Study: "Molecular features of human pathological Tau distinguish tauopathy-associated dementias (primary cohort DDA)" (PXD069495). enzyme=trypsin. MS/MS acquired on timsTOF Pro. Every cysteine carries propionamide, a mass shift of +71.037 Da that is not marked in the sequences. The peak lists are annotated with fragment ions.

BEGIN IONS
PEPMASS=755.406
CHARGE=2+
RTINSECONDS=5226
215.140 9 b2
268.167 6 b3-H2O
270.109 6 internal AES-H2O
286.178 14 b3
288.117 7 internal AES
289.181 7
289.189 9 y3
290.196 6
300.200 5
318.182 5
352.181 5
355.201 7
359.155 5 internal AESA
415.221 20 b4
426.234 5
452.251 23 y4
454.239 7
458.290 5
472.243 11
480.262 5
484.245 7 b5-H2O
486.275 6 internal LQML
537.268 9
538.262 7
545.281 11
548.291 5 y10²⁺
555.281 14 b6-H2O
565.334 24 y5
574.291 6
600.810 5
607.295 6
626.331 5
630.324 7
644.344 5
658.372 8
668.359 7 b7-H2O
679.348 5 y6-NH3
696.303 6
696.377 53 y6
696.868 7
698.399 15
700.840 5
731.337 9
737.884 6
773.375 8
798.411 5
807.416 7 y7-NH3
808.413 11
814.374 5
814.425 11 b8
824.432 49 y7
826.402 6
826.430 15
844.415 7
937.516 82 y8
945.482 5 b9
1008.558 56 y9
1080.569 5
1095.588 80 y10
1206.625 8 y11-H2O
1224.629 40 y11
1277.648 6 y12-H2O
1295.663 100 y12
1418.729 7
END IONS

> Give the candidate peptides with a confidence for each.
1) TLAESALQMLYAAK (99%)

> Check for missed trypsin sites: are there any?
Zero.